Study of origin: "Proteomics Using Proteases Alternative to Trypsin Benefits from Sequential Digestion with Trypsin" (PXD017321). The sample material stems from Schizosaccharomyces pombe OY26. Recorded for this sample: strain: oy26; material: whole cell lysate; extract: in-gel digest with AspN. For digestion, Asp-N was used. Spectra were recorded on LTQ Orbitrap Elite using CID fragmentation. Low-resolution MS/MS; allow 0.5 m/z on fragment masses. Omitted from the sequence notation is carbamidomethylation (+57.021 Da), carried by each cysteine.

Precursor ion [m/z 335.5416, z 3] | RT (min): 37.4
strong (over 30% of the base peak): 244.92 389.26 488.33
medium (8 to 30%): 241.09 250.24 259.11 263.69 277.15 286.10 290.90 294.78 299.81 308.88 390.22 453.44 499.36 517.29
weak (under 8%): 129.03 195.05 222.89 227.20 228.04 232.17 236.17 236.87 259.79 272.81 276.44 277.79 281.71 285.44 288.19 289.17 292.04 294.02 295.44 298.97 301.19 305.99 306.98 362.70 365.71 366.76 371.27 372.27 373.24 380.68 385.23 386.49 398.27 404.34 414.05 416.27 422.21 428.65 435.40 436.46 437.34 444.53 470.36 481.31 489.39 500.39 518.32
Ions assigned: 389.26 -> y3 | 244.92 -> y4(2+) | 488.33 -> y4 | 308.88 -> b6(2+) | 299.81 -> b6-18(2+) | 517.29 -> b5 | 259.11 -> b5(2+) | 250.24 -> b5-18(2+) | 390.22 -> y3 isotope | 453.44 -> y8(2+) | 489.39 -> y4 isotope | 288.19 -> y2 | 518.32 -> b5 isotope | 416.27 -> b4
Possible identities:
#1 VKSTTVTRL	firm
Mods: none; Elemental formula: C43H81N13O14; Theoretical neutral mass: 1003.6026 Da; Precursor error: +0.4 ppm; Matched intensity: 57%; Order taken from the database: K2-T4, R8-L9